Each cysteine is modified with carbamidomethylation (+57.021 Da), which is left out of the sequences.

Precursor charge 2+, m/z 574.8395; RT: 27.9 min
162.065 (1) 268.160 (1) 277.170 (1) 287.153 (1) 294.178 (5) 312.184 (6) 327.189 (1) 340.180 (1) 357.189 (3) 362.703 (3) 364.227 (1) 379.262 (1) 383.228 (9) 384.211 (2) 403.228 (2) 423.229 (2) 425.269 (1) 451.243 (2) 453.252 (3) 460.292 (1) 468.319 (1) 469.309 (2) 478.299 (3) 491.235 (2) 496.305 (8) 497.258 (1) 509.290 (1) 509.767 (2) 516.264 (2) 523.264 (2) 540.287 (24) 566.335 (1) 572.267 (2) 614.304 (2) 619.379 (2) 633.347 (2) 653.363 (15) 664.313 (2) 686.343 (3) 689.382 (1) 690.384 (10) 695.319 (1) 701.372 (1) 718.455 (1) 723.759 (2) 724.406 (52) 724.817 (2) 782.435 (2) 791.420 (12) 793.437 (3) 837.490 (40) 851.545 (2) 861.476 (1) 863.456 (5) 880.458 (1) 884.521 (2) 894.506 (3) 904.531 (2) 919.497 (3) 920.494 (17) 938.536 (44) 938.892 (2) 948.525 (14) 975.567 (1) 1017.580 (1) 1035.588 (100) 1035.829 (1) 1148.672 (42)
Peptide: IPTLAIHLDR (almost certain, 99%)
Mods: none; Elemental formula: C52H89N15O14; Error: -6.0 ppm; Backbone bonds with an ion: 7 of 9; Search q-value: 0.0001; Protein: aspartyl aminopeptidase (PDIGIT_LOCUS10886, A0A9W4UKC7); Taxon: Periconia digitata; Measured neutral mass: 1147.664 Da; Residues the ladder does not order: L8-R10
Peak labels: y3 (403.228), y4 (540.287), y5 (653.363), y5^2+ (327.189), y6 (724.406), y6^2+ (362.703), y7 (837.490), y8 (938.536), y9 (1035.588), b3 (312.184), b4 (425.269), b5 (496.305), y4-NH3 (523.264), y9-H2O (1017.580), y9-H2O^2+ (509.290), b3-H2O (294.178), b5-H2O (478.299), parent-NH3^2+ (566.335), parent (1148.672), internal PTLA (383.228)

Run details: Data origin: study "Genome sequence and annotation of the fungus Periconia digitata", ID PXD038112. Sample origin: Periconia digitata. Conditions of this sample: strain: Y3 (CNCM I-4278); material: mycelium. Digestion enzyme: trypsin. The peptides were measured on timsTOF Pro.